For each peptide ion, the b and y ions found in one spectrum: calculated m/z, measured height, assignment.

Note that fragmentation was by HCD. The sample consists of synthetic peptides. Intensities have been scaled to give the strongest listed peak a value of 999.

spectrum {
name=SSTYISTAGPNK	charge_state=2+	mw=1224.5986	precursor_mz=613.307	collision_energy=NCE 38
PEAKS
(147.11) 50 = y1
(175.07) 100 = b2
(261.16) 90 = y2
(276.12) 100 = b3
(358.21) 460 = y3
(415.23) 729 = y4
(439.18) 40 = b4
(486.27) 360 = y5
(552.27) 20 = b5
(587.31) 250 = y6
(674.35) 999 = y7
(787.43) 589 = y8
(950.49) 210 = y9
(1051.54) 60 = y10
}

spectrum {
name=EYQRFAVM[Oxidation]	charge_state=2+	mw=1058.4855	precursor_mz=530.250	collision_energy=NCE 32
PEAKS
(166.05) 999 = y1
(265.12) 470 = y2
(293.11) 20 = b2
(336.16) 10 = y3
(384.20) 30 = y6++
(577.27) 80 = b4
(639.33) 100 = y5
(724.34) 50 = b5
(767.39) 320 = y6
(795.38) 250 = b6
(894.45) 230 = b7
(930.45) 20 = y7
}

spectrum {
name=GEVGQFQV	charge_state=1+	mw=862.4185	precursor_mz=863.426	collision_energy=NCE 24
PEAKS
(246.14) 100 = y2
(286.14) 160 = b3
(393.21) 390 = y3
(471.22) 599 = b5
(521.27) 130 = y4
(578.29) 250 = y5
(618.29) 999 = b6
(677.36) 500 = y6
(746.35) 799 = b7
}

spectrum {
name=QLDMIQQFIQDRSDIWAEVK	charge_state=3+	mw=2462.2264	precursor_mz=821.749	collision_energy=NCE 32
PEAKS
(147.11) 280 = y1
(242.15) 250 = b2
(246.18) 480 = y2
(357.18) 160 = b3
(375.22) 110 = y3
(446.26) 190 = y4
(488.22) 90 = b4
(552.30) 120 = y9++
(601.30) 30 = b5
(609.81) 60 = y10++
(632.34) 120 = y5
(673.84) 200 = y11++
(730.38) 210 = y12++
(803.91) 410 = y13++
(859.91) 150 = b14++
(860.45) 40 = y7
(867.94) 470 = y14++
(916.45) 30 = b15++
(931.97) 999 = y15++
(947.48) 30 = y8
(988.52) 509 = y16++
(1004.49) 30 = b8
(1054.04) 250 = y17++
(1111.55) 699 = y18++
(1168.09) 100 = y19++
(1346.67) 50 = y11
(1606.82) 50 = y13
}

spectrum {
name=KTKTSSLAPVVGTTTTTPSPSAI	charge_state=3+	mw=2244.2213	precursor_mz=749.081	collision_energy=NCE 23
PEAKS
(132.10) 190 = y1
(203.14) 200 = y2
(290.17) 30 = y3
(387.22) 460 = y4
(409.24) 60 = b8++
(457.77) 40 = b9++
(507.30) 90 = b10++
(556.84) 180 = b11++
(571.31) 250 = y6
(585.35) 50 = b12++
(635.87) 40 = b13++
(686.40) 60 = b14++
(736.92) 40 = b15++
(787.44) 70 = b16++
(817.48) 80 = b8
(837.97) 539 = b17++
(886.49) 30 = b18++
(930.01) 999 = b19++
(975.50) 30 = y10
(1022.05) 330 = b21++
(1057.57) 490 = b22++
(1112.67) 30 = b11
}

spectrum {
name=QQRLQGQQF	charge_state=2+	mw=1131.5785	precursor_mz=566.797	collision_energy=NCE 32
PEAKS
(166.09) 400 = y1
(257.12) 80 = b2
(294.14) 240 = y2
(327.69) 40 = b5++
(356.20) 120 = b6++
(413.23) 170 = b3
(420.23) 160 = b7++
(526.31) 220 = b4
(654.37) 549 = b5
(711.39) 370 = b6
(839.45) 999 = b7
(876.47) 170 = y7
(967.51) 140 = b8
(1004.53) 40 = y8
}

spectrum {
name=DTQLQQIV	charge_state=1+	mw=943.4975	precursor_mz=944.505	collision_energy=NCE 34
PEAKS
(118.09) 70 = y1
(217.08) 160 = b2
(231.17) 80 = y2
(345.14) 999 = b3
(359.23) 40 = y3
(458.22) 669 = b4
(487.29) 20 = y4
(586.28) 200 = b5
(714.34) 210 = b6
(827.43) 50 = b7
}

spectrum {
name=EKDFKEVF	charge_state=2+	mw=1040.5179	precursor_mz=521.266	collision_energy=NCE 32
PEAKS
(166.09) 999 = y1
(265.15) 180 = y2
(335.18) 519 = y5++
(373.17) 100 = b3
(456.74) 100 = y7++
(520.24) 360 = b4
(522.29) 140 = y4
(648.34) 60 = b5
(669.36) 120 = y5
(777.38) 80 = b6
(784.39) 280 = y6
(876.45) 140 = b7
}